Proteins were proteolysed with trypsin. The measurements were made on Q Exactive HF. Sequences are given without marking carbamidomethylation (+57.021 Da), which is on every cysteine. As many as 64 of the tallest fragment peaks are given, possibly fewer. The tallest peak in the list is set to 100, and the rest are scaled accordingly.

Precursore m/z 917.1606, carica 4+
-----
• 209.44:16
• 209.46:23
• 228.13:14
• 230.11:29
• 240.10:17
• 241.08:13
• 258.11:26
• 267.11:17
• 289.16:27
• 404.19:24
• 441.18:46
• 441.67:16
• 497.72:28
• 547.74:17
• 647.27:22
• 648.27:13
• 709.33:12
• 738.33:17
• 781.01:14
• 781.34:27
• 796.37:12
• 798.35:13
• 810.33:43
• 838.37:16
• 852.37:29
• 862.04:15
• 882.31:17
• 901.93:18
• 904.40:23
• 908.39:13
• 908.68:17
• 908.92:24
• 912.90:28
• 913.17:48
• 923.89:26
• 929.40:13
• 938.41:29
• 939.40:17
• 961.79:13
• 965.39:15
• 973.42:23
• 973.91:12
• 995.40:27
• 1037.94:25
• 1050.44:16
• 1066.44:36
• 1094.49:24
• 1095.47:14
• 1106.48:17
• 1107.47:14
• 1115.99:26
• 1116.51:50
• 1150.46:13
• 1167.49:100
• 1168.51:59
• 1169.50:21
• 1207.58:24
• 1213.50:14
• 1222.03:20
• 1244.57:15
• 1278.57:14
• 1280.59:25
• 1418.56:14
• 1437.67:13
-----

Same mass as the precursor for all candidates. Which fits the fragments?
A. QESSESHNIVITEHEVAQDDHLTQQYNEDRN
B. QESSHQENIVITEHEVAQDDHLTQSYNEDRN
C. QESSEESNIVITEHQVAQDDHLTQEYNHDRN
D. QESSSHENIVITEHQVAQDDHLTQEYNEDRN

A, QESSESHNIVITEHEVAQDDHLTQQYNEDRN. Matched b and y ions: 17 for A, 5 for B, 3 for C and 12 for D.

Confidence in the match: 0.99
Fragment assignments:
* 289.16 = y2
* 404.19 = y3
* 647.27 = y5
* 810.33 = y6
* 938.41 = y7
* 1066.44 = y8
* 1167.49 = y9
* 1280.59 = y10
* 709.33 = y11²⁺
* 923.89 = y15²⁺
* 973.42 = y16²⁺
* 1037.94 = y17²⁺
* 1106.48 = y18²⁺
* 781.01 = y19³⁺
* 852.37 = y21³⁺
* 258.11 = b2
* 796.37 = b14²⁺
* 1150.46 = y9-NH3
* 240.10 = b2-H2O
* 241.08 = b2-NH3
* 882.31 = b8-NH3
* 441.18 = b8-H2O²⁺
* 441.67 = b8-NH3²⁺
* 995.40 = b9-NH3
* 497.72 = b9-H2O²⁺
* 1094.49 = b10-NH3
* 547.74 = b10-NH3²⁺
* 1207.58 = b11-NH3
* 1437.67 = b13-NH3
* 901.93 = b16-NH3²⁺
* 1115.99 = b20-H2O²⁺
* 1116.51 = b20-NH3²⁺
* 230.11 = a2
* 912.90 = parent-NH3⁴⁺
* 228.13 = internal NI
* 267.11 = internal EH
* 781.34 = y19³⁺ iso1